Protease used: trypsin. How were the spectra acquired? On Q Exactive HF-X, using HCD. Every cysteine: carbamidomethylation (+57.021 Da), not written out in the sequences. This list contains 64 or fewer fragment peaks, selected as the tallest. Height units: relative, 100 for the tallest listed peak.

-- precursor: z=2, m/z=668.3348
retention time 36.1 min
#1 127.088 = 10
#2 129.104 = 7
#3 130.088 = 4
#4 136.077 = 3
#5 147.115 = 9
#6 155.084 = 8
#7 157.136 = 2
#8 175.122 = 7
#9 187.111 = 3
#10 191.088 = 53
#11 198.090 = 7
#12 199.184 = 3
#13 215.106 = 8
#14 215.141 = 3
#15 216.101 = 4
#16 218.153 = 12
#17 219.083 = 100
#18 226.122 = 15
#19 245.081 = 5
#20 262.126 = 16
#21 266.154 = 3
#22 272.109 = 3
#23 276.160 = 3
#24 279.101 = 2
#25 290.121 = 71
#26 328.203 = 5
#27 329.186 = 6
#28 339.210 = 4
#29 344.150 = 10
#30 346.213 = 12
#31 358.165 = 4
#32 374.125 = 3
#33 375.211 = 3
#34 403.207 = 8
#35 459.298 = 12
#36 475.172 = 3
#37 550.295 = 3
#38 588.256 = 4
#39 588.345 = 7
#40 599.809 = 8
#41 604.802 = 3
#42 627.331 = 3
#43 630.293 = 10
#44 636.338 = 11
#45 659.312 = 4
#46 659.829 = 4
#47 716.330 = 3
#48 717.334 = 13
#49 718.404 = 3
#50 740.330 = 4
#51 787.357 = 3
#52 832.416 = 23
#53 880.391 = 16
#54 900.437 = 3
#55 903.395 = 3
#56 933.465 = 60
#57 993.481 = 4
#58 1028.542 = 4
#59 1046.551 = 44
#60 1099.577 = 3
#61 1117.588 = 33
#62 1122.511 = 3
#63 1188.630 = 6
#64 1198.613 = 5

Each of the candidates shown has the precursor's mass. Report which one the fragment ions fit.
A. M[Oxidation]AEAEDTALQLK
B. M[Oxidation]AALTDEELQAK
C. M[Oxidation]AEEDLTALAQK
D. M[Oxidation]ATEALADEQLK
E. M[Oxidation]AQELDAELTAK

Selected: B, M[Oxidation]AALTDEELQAK. Count of matched b and y ions: 4 for A, 13 for B, 6 for C, 4 for D and 5 for E.

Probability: 0.99
Peak labels: y1 at 147.115, y2 at 218.153, y3 at 346.213, y4 at 459.298, y5 at 588.345, y7 at 832.416, y8 at 933.465, y9 at 1046.551, y10 at 1117.588, y11 at 1188.630, b2 at 219.083, b3 at 290.121, b4 at 403.207, y1-H2O at 129.104, y1-NH3 at 130.088, y3-H2O at 328.203, y3-NH3 at 329.186, y9-H2O at 1028.542, y10-H2O at 1099.577, y10-H2O(2+) at 550.295, b2-CH4SO at 155.084, b3-CH4SO at 226.122, b3-H2O at 272.109, b4-CH4SO at 339.210, a2 at 191.088, a3 at 262.126, a4 at 375.211, precursor-CH4SO(2+) at 636.338, precursor-NH3(2+) at 659.829, internal LT at 215.141, internal DE at 245.081, internal DEE at 374.125, internal TDEE at 475.172
Looks chimeric with: VDELYSPENDR (2+, m/z 668.81): y1 at 175.122, b2 at 215.106, b3 at 344.150, y5 at 630.293, y7 at 880.391, y8 at 993.481